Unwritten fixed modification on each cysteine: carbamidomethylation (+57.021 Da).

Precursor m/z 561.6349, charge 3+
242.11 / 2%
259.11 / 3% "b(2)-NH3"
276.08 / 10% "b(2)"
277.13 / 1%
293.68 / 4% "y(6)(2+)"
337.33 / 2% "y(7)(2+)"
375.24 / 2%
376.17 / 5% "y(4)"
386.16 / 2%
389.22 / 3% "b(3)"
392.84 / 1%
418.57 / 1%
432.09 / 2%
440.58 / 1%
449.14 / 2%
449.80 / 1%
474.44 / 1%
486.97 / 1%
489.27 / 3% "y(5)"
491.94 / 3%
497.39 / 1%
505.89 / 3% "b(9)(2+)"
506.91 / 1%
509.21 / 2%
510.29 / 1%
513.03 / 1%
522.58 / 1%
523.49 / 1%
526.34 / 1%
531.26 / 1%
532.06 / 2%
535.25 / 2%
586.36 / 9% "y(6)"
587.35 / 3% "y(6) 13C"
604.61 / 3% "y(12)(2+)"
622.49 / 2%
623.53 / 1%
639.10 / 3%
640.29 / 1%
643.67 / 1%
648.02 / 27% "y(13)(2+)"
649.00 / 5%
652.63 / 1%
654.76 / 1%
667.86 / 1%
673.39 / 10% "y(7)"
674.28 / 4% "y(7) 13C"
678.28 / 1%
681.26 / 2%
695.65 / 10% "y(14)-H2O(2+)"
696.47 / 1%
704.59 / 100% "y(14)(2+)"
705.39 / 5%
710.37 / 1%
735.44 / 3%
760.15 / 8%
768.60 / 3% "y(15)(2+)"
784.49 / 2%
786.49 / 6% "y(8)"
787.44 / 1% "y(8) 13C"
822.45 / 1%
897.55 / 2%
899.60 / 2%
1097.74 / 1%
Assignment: FQLSNGHLLSPLGSGR - 0.99
Modifications: none
Calculated mass: 1681.8900 Da
Mass error: -4.2 ppm
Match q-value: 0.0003
Residues the ladder does not order: N5-L8, G13-R16

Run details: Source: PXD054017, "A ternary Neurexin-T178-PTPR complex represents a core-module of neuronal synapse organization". Species in the dataset: Mus musculus and Rattus norvegicus. Recorded for this sample: material: brain membrane fraction; treatment: affinity purification with anti-PTPRS; method: Orbitrap Elite, CID top10. The digesting enzyme was trypsin. How were the ions fragmented? By CID. Fragments were measured at unit resolution, so match them within 0.5 m/z.